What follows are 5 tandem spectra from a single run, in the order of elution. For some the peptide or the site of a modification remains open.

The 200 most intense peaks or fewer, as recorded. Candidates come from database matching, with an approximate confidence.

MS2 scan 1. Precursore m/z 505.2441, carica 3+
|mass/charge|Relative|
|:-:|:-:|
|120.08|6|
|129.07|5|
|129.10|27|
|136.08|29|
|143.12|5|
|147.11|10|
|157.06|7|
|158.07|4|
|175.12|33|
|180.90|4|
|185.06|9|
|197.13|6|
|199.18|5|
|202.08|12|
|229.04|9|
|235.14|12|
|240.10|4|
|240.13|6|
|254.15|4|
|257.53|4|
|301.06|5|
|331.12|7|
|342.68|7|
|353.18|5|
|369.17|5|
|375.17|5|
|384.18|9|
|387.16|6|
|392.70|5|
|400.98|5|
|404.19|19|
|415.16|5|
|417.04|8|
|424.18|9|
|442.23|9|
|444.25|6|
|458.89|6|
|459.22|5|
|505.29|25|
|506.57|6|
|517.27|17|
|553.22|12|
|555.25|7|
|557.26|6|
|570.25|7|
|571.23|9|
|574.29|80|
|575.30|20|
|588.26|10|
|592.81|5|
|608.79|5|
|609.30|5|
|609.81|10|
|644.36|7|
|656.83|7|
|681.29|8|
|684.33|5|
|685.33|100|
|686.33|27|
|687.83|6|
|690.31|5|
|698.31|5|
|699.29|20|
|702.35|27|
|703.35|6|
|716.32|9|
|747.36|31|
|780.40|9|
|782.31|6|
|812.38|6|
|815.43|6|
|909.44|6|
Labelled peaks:
  175.12 y1 +R
  404.19 y3 +ND
  517.27 y4 +L
  574.29 y5 +G
  702.35 y6 +Q
  815.43 y7 +L
  656.83 y11++
  202.08 b2 +SN
  331.12 b3 +E
  588.26 b5 +KE
  699.29 b6 +Q(-17.03)
  812.38 b7 +L
  387.16 y3-NH3
  557.26 y5-NH3
  684.33 y6-H2O
  685.33 y6-NH3
  342.68 y6-H2O++
  909.44 y8-NH3
  185.06 b2-NH3
  570.25 b5-H2O
  571.23 b5-NH3
  681.29 b6-H2O
  353.18 int. Q(-17.03)LQ
  369.17 int. KEQ(-17.03)
  686.33 y6-NH3 isotope
  703.35 y6 isotope
Proposed sequence: SNEKEQ(-17.03)LQGLNDR
Chance of being right: 70%

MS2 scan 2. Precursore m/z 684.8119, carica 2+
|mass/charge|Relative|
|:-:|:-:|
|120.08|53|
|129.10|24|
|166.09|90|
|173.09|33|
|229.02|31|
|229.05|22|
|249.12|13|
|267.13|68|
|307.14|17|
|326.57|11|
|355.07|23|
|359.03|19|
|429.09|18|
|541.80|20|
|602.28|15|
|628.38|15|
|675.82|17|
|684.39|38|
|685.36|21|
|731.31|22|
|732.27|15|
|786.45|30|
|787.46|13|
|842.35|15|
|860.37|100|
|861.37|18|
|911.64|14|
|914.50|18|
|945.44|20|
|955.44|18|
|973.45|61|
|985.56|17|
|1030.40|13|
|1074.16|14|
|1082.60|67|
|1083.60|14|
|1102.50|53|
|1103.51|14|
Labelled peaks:
  166.09 y1 +F
  267.13 y2 +T
  731.31 b7
  860.37 b8 +E
  973.45 b9 +I
  1102.50 b10 +E
  602.28 b11++ +T
  249.12 y2-H2O
  842.35 b8-H2O
  955.44 b9-H2O
  120.08 Imm-F
  861.37 b8 isotope
  1103.51 b10 isotope
Proposed sequence: KTEEAGDEIETF
Chance of being right: 90%
Elemental formula: C58H89N13O25 | Organism: Homo sapiens | Peptide ends: one end was not made by the enzyme | Order not fixed by the main ion series: K1-D7

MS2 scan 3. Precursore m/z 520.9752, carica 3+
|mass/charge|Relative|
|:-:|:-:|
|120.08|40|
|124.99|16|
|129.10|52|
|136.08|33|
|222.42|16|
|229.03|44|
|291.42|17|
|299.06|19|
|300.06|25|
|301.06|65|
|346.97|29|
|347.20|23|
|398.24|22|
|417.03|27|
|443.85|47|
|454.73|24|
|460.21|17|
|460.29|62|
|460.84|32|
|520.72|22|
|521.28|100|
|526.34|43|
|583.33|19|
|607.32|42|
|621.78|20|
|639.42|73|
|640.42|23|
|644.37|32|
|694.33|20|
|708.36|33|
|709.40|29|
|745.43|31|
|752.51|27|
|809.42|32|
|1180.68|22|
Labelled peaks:
  460.29 y4
  607.32 y5 +M(+15.99)
  809.42 y7 +TT
  526.34 b5
  639.42 b6 +I
  398.24 int. LK(+27.99)GA
  640.42 b6 isotope
Proposed sequence: KLK(+27.99)GAILTTM(+15.99)LATR
Chance of being right: 80%
Runners-up: K(+27.99)LKGAILTTM(+15.99)LATR 5%
The peaks do not settle the modification site.

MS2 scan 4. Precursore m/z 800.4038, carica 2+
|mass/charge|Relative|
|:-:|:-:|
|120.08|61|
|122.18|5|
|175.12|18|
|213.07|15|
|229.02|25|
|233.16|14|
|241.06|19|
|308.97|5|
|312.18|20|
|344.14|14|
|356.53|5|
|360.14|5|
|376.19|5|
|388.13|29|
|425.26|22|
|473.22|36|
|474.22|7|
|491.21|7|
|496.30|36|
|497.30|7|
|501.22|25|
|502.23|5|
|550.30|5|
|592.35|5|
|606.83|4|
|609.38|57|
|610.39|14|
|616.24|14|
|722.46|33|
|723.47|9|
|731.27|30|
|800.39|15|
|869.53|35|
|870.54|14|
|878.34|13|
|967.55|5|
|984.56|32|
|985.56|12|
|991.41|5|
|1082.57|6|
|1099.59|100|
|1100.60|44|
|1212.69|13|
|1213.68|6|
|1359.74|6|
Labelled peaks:
  175.12 y1 +R
  312.18 y2 +H
  425.26 y3 +L
  496.30 y4 +A
  609.38 y5 +L
  722.46 y6 +I
  869.53 y7 +F
  984.56 y8 +D
  1099.59 y9 +D
  550.30 y9++
  1212.69 y10 +I
  1359.74 y11 +F
  241.06 b2 +C(+39.99)P
  388.13 b3 +F
  501.22 b4 +I
  616.24 b5 +D
  731.27 b6 +D
  878.34 b7 +F
  991.41 b8 +I
  592.35 y5-NH3
  1082.57 y9-NH3
  213.07 a2
  360.14 a3
  473.22 a4
  344.14 int. IDD
  491.21 int. FIDD
  120.08 Imm-F
  474.22 a4 isotope
  497.30 y4 isotope
  610.39 y5 isotope
  870.54 y7 isotope
  985.56 y8 isotope
  1100.60 y9 isotope
Proposed sequence: C(+39.99)PFIDDFILALHR
Chance of being right: 75%

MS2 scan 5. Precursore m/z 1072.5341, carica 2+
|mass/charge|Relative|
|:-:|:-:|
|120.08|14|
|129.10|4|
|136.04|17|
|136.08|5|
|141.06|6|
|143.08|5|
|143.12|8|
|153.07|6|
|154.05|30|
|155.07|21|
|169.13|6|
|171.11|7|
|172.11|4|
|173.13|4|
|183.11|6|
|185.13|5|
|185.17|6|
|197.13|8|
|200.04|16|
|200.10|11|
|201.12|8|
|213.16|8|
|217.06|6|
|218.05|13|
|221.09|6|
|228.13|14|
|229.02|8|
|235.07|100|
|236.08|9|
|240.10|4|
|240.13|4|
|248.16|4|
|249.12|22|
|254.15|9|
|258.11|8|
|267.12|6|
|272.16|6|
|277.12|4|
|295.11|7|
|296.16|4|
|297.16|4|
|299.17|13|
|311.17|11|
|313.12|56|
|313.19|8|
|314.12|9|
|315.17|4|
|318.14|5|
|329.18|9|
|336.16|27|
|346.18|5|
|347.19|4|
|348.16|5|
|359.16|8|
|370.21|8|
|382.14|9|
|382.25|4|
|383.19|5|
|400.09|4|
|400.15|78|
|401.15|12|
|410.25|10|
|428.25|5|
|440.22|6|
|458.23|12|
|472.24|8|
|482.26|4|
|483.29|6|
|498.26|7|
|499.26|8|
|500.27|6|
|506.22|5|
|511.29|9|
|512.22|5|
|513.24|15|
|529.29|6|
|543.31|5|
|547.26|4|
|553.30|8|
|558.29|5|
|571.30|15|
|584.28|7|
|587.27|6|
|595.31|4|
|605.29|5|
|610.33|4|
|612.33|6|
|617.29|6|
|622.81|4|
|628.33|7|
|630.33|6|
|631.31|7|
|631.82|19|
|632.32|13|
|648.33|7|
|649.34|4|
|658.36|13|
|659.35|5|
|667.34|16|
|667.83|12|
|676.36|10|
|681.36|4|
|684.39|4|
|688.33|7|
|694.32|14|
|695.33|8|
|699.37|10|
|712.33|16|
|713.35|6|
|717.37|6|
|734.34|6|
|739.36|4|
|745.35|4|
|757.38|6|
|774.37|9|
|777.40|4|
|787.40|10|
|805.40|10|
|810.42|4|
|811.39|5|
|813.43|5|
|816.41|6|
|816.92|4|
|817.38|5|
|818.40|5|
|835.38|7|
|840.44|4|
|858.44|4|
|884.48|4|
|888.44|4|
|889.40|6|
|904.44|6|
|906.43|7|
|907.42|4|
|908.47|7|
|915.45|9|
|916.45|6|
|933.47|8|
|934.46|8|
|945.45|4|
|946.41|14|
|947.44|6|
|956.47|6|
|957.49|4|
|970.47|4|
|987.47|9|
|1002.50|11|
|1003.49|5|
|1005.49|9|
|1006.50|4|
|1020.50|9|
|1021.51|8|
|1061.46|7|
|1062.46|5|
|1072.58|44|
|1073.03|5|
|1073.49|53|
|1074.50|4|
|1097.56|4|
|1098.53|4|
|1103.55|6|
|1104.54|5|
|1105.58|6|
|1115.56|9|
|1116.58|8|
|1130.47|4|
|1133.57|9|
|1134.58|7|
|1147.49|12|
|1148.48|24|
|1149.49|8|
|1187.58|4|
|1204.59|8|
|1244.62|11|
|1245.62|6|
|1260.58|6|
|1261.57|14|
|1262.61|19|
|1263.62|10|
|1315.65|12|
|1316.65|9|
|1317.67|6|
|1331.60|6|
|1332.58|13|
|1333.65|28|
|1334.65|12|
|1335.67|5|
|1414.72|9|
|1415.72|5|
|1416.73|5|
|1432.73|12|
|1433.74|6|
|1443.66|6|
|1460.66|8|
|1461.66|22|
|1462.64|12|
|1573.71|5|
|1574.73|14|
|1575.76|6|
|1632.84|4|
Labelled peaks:
  313.12 y2 +M(+15.99)F
  400.15 y3 +S
  513.24 y4 +I
  584.28 y5 +A
  712.33 y6 +Q
  811.39 y7 +V
  171.11 b2 +GI
  228.13 b3 +G
  329.18 b4 +T
  428.25 b5 +V
  676.36 b7 +TF
  805.40 b8 +E
  933.47 b9 +Q
  1020.50 b10 +S
  1133.57 b11 +I
  1262.61 b12 +E
  1333.65 b13 +A
  1432.73 b14 +V
  249.12 y2-CH4SO
  295.11 y2-H2O
  336.16 y3-CH4SO
  382.14 y3-H2O
  694.32 y6-H2O
  311.17 b4-H2O
  410.25 b5-H2O
  511.29 b6-H2O
  658.36 b7-H2O
  787.40 b8-H2O
  915.45 b9-H2O
  1002.50 b10-H2O
  1115.56 b11-H2O
  1244.62 b12-H2O
  1315.65 b13-H2O
  1414.72 b14-H2O
  143.12 a2
  254.15 int. IGT-H2O
  272.16 int. IGT
  299.17 int. AVQ
  313.19 int. QAI
  348.16 int. ISM(+15.99)
  370.21 int. AVQA
  458.23 int. EQSI
  506.22 int. TFEQ
  120.08 Imm-F
  314.12 y2 isotope
  659.35 b7-H2O isotope
  695.33 y6-H2O isotope
  916.45 b9-H2O isotope
  934.46 b9 isotope
  1003.49 b10-H2O isotope
  1134.58 b11 isotope
  1245.62 b12-H2O isotope
  1316.65 b13-H2O isotope
  1334.65 b13 isotope
  1415.72 b14-H2O isotope
  1416.73 b14-H2O 2nd isotope
  1433.74 b14 isotope
Proposed sequence: GIGTVTFEQSIEAVQAISM(+15.99)F
Chance of being right: 99%
Elemental formula: C95H150N22O32S | Organism: Homo sapiens | Peptide ends: one end was not made by the enzyme | Order not fixed by the main ion series: G1-I2, T6-F7, M19-F20

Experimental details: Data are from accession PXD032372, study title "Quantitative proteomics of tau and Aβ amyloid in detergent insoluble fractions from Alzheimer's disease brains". Sample: Homo sapiens. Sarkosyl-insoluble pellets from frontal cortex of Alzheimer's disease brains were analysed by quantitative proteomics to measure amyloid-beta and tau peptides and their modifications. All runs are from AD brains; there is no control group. Sample details: material: frontal cortex; clinical group: Alzheimer's disease. The sample was digested using trypsin. The mass spectrometer used was Orbitrap Eclipse, with HCD as the fragmentation method.